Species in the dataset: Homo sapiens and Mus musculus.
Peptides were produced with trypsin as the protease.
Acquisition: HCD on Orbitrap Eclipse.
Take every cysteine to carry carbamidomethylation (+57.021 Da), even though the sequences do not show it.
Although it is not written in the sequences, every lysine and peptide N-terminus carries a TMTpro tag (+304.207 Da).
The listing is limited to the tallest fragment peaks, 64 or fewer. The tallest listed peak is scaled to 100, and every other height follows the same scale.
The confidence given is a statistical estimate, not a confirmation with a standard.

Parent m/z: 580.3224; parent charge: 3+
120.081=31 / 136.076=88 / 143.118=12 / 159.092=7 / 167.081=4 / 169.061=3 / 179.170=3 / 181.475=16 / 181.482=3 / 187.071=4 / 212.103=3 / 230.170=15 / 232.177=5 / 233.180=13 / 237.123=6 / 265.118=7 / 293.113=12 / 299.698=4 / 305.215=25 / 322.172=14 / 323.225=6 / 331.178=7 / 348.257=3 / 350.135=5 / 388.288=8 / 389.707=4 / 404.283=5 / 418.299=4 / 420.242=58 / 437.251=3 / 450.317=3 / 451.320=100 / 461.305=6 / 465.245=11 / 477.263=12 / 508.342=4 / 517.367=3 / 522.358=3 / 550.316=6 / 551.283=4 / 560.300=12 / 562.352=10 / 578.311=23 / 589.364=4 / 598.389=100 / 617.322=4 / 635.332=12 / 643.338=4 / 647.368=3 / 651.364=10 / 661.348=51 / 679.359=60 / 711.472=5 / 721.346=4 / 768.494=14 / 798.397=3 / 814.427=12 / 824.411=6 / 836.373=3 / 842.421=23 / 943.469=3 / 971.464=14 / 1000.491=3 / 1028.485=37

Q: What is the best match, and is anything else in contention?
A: N(+0.98)GTTYEGIFK [0.99]

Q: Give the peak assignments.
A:
m/z 120.081: immonium F
m/z 136.076: immonium Y
m/z 169.061: EG-H2O internal
m/z 187.071: EG internal
m/z 237.123: TY-CO internal
m/z 265.118: TY internal
m/z 293.113: YE internal
m/z 299.698: y2 2+
m/z 305.215: tag ion
m/z 350.135: YEG internal
m/z 420.242: b1
m/z 451.320: y1
m/z 477.263: b2
m/z 550.316: a3
m/z 560.300: b3-H2O
m/z 578.311: b3
m/z 598.389: y2
m/z 651.364: a4
m/z 661.348: b4-H2O
m/z 679.359: b4
m/z 711.472: y3
m/z 768.494: y4
m/z 814.427: a5
m/z 824.411: b5-H2O
m/z 842.421: b5
m/z 943.469: a6
m/z 971.464: b6
m/z 1000.491: a7
m/z 1028.485: b7

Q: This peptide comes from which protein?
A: Ataxin-2-like protein (ATXN2L, Q8WWM7, Homo sapiens), residues 141 to 150 (other genes whose proteins hold it: 1).

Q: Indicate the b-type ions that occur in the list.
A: b1, b2, b3, b4, b5, b6 and b7.

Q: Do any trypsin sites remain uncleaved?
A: Zero missed sites.

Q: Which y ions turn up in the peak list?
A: y1, y2, y3 and y4.